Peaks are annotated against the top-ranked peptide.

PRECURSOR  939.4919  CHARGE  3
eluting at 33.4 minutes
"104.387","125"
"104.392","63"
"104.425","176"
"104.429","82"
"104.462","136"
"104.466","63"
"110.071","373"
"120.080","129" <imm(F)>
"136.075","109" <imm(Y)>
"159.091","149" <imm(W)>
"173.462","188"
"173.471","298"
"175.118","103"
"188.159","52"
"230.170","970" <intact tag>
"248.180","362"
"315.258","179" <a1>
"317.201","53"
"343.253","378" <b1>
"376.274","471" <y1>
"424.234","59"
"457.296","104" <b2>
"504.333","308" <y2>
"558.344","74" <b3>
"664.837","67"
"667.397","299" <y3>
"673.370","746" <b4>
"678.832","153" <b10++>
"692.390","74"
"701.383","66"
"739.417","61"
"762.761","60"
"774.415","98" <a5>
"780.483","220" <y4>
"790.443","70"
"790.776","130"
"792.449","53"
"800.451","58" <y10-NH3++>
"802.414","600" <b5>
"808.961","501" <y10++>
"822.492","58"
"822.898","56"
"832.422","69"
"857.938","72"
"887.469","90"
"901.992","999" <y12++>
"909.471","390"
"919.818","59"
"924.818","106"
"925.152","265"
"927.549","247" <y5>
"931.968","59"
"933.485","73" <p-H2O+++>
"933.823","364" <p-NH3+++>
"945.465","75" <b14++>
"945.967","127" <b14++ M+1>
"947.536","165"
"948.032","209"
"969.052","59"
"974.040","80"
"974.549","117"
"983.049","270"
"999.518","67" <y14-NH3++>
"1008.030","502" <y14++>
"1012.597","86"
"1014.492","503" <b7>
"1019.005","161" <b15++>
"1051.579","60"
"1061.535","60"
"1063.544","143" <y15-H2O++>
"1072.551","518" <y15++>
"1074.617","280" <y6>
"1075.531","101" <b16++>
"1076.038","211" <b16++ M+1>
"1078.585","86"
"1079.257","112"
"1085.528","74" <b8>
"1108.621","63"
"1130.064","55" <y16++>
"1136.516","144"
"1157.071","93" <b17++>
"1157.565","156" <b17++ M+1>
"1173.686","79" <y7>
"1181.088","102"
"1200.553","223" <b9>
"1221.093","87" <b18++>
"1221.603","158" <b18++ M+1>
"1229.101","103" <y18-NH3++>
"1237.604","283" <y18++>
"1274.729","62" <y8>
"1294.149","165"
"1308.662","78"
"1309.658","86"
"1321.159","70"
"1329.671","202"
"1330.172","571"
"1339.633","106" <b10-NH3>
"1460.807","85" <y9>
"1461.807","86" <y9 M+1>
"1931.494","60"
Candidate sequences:
#1 (+229.16)-INTDEPDADRWTVFFLYQK(+229.16) [99%]
Modifications: a TMT 6/10/11-plex tag on the N-terminus and a TMT 6/10/11-plex tag on K19 | Formula: C125[13C]8H196N28[15N]2O37 | Precursor mass error: -1.7 ppm | Matched intensity: 63% | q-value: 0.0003 | From protein: Histone acetyltransferase type B catalytic subunit (CTHT_0069790, G0SHF0) | Species: Chaetomium thermophilum

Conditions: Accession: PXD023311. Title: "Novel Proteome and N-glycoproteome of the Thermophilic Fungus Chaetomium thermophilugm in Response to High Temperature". Sample species: Thermochaetoides thermophila. Sample details: strain: CGMCC 3.17990; material: mycelium; medium: CCM medium; time: 3 days growth; temperature: 30, 50 and 55 °C mixed in one TMT set; fraction: 8. Digestion protease: trypsin. The instrument was Q Exactive Plus, and the fragmentation method was HCD.